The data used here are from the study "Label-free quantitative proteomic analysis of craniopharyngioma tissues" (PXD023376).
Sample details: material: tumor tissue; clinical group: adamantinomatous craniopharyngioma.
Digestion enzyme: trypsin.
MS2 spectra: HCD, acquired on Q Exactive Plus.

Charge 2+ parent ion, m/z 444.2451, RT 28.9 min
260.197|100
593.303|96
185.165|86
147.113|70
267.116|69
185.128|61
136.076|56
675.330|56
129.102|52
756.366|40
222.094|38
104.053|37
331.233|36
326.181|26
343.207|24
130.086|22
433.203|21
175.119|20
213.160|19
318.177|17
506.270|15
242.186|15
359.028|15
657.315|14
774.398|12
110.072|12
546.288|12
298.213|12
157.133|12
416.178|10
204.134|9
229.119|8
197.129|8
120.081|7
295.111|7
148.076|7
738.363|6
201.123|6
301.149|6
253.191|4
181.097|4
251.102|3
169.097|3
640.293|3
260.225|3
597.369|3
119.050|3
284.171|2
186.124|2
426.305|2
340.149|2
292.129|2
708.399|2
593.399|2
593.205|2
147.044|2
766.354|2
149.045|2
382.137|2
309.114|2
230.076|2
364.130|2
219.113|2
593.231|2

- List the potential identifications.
  LVEIDNGK, 99%

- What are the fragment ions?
  129.10 (y1-H2O) | 130.09 (y1-NH3) | 147.11 (y1) | 185.17 (a2) | 186.12 (y2-H2O) | 204.13 (y2) | 213.16 (b2) | 301.15 (y3-NH3) | 318.18 (y3) | 416.18 (y4-NH3) | 433.20 (y4) | 546.29 (y5) | 657.32 (y6-H2O) | 675.33 (y6) | 774.40 (y7)
Probable co-eluting peptide: MYSYPAR (2+), giving 175.12 (y1) | 295.11 (b2) | 343.21 (y3) | 506.27 (y4) | 593.30 (y5) | 756.37 (y6)